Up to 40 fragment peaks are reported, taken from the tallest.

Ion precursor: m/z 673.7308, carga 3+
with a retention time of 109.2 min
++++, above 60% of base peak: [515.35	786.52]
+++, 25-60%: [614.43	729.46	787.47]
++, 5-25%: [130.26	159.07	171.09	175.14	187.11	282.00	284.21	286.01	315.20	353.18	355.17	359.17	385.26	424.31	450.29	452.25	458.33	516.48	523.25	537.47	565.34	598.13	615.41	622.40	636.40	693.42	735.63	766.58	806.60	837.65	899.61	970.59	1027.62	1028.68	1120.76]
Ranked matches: {"LGLPALAVAWGAIGDVGVLAR": 0.99}
PTMs: none; Calculated monoisotopic mass: 2018.1677 Da; Mass error: +1.4 ppm; Explained intensity: 81%; Cleavages seen: 17 of 20; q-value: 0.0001; Neutral mass: 2018.171 Da; Order taken from the database: L1-G2, P4-A5, L19-A20
Fragment annotation: 786.52 y8; 515.35 y5; 614.43 y6; 729.46 y7; 787.47 y8 isotope; 899.61 y9; 159.07 imm(W); 636.40 b7; 1027.62 y11; 452.25 b5; 806.60 b9; 565.34 b6; 735.63 b8; 359.17 y3; 1120.76 b12; 171.09 b2; 458.33 y4; 450.29 y9++; 615.41 y6 isotope; 970.59 y10; 516.48 y5 isotope; 284.21 b3; 537.47 a6; 424.31 a5; 1028.68 y11 isotope; 175.14 y1

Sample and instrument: The sample comes from Methylorubrum extorquens PA1. Conditions of this sample: strain: PA1; material: bacterial cells. The proteins were cleaved with trypsin. For these measurements the instrument was Orbitrap Fusion and fragmentation was done by HCD. Fragment masses are of low resolution, good to about 0.5 m/z.